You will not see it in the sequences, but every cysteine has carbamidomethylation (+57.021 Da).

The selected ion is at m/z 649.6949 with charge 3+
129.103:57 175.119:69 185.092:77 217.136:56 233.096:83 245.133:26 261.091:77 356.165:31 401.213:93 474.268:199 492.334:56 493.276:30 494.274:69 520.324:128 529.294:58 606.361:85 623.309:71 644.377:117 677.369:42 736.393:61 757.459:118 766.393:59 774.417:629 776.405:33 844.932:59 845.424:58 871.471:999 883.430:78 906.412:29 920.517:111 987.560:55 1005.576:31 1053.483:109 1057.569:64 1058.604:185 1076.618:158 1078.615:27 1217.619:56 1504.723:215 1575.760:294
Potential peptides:
1) LGVLHPLSTSAPPYLPER 90%
Modifications: none | Formula: C90H143N23O25 | Share of listed intensity explained: 52% | Backbone bonds with an ion: 8 of 17 | Measured neutral mass: 1946.063 Da | Residues the ladder does not order: L1-H5, P6-L7, S8-S10, Y14-L15, P16-E17
Explained peaks: 175.119 -> y1+, 401.213 -> y3+, 492.334 -> a5+, 520.324 -> b5+, 677.369 -> y5+, 774.417 -> y6+, 871.471 -> y7+, 987.560 -> b10-H2O+, 1005.576 -> b10+, 1058.604 -> b11-H2O+, 1076.618 -> b11+, 1217.619 -> y11+

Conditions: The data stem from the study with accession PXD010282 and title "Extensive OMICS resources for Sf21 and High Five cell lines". The study covers Spodoptera frugiperda and Trichoplusia ni. The digesting enzyme was trypsin. Fragments with a clear isotope pattern were recalculated as singly charged ions.